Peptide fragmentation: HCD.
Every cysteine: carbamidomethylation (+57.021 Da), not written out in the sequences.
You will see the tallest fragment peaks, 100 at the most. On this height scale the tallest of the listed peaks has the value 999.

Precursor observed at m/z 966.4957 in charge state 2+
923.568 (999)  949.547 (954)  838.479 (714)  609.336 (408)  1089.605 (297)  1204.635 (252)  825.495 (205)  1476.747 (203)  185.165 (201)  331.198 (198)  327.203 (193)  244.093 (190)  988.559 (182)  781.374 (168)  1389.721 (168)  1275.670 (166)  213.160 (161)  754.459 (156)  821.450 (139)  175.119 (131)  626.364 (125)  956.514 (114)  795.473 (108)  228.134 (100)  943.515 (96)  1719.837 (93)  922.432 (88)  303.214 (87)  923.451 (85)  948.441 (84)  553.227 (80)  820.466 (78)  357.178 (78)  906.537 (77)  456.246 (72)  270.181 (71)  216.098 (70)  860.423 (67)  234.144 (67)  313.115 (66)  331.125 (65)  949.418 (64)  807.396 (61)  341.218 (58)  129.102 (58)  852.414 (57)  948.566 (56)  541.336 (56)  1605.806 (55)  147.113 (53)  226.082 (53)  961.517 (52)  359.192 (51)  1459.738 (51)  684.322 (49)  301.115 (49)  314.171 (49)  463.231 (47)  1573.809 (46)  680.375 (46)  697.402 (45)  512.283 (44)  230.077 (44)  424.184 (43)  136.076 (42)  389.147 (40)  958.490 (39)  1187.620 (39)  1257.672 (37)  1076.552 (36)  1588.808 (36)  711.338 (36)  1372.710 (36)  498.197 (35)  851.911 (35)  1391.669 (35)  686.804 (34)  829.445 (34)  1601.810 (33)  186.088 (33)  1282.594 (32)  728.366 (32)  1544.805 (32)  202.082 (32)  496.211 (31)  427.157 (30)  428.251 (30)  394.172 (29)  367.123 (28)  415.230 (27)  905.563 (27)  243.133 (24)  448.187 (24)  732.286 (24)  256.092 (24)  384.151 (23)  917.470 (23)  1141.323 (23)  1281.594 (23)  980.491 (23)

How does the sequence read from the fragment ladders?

In neutral form, the 2+ precursor at m/z 966.4957 has a mass of 1930.977 Da.

Series: y; read from: C-terminus; start: water plus a proton (19.018):
y1 147.113: +128.095 = K
y2 234.144: +87.031 = S
y3 331.198: +97.054 = P
y5 541.336: +210.138 = a gap that may be L/I + P (this step gives no order)
y7 754.459: +213.123 = a gap that may be G + R, or N + V (this step gives no order)
y8 825.495: +71.036 = A
y9 988.559: +163.064 = Y
y10 1089.605: +101.046 = T
y11 1204.635: +115.030 = D
y12 1275.670: +71.035 = A
y13 1389.721: +114.051 = N
y14 1476.747: +87.026 = S
y15 1605.806: +129.059 = E
y16 1719.837: +114.031 = N
What remains between the final y ion and the whole peptide (MH+)? 212.15 = a gap that may be L/I + V (this step gives no order)

Take a proton (1.007) as the start and read the b series from the N-terminus:
b2 213.160: +212.153 = a gap that may be L/I + V (this step gives no order)
b3 327.203: +114.043 = N
b4 456.246: +129.043 = E
b ion 728.366: +272.120 = a gap, not read here
b ion 1391.669: +663.303 = a gap, not read here
b ion 1601.810: +210.141 = a gap that may be L/I + P (this step gives no order)
Subtracting water and the last b ion from MH+: 312.16 = a gap, not read here

The steps fix <212.153>NESNADTYA<213.123><210.141>PSK, where a mass stands for residues that they leave open.

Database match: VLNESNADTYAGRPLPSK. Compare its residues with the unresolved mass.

212.153 = VL (calculated 212.152)
213.123 = GR (calculated 213.123)
210.141 = PL (calculated 210.137)
Peptide mass: 1930.975 Da (calculated).

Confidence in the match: 99%
Annotated peaks:
m/z 147.11: y1+ +K
m/z 234.14: y2+ +S
m/z 331.20: y3+ +P
m/z 541.34: y5+ +PL
m/z 754.46: y7+ +GR
m/z 825.50: y8+ +A
m/z 988.56: y9+ +Y
m/z 1089.61: y10+ +T
m/z 1204.64: y11+ +D
m/z 1275.67: y12+ +A
m/z 1389.72: y13+ +N
m/z 1476.75: y14+ +S
m/z 1605.81: y15+ +E
m/z 1719.84: y16+ +N
m/z 860.42: y16++
m/z 213.16: b2+ +VL
m/z 327.20: b3+ +N
m/z 456.25: b4+ +E
m/z 728.37: b7+ +SNA
m/z 1391.67: b13+
m/z 1601.81: b15+ +PL
m/z 129.10: y1-H2O+
m/z 314.17: y3-NH3+
m/z 1187.62: y11-NH3+
m/z 1257.67: y12-H2O+
m/z 1459.74: y14-NH3+
m/z 851.91: y16-NH3++
m/z 711.34: b7-NH3+
m/z 185.17: a2+
m/z 428.25: a4+
m/z 1573.81: a15+
m/z 301.12: internal NAD
m/z 313.12: internal NES-H2O
m/z 331.13: internal NES
m/z 357.18: internal LNE
m/z 136.08: imm(Y)
m/z 852.41: y16-NH3++ isotope